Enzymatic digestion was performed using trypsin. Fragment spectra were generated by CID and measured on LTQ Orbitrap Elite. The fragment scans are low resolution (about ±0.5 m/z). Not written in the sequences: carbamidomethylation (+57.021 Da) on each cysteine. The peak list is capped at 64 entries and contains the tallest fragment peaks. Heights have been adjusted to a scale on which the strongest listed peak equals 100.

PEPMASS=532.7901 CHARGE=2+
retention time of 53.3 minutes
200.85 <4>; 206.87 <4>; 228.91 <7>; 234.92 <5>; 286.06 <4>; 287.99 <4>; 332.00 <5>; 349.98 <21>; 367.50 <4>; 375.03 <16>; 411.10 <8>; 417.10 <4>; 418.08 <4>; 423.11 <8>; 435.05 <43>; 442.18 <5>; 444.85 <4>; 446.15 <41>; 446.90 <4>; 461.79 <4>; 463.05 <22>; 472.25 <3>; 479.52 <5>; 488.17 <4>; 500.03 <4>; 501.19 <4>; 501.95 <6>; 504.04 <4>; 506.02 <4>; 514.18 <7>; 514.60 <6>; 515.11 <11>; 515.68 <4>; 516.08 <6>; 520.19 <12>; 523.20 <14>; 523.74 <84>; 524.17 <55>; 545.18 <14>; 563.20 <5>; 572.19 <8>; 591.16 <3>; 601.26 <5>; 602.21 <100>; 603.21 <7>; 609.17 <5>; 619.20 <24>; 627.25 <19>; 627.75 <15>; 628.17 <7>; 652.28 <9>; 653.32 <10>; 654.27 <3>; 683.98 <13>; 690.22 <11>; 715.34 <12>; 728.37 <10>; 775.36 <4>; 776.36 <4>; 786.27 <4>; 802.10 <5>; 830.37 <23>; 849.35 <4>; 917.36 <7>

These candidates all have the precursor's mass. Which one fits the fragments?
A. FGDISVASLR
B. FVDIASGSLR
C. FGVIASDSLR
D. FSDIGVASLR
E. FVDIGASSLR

D, namely FSDIGVASLR.

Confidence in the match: 99%
Assigned peaks: 234.92 (b2), 287.99 (y2), 332.00 (b3-H2O), 349.98 (b3), 375.03 (y3), 435.05 (a4), 446.15 (y4), 463.05 (b4), 520.19 (b5), 523.74 (precursor-H2O(2+)), 545.18 (y5), 591.16 (a6), 601.26 (b6-H2O), 602.21 (y6), 603.21 (y6+i), 619.20 (b6), 690.22 (b7), 715.34 (y7), 830.37 (y8), 917.36 (y9)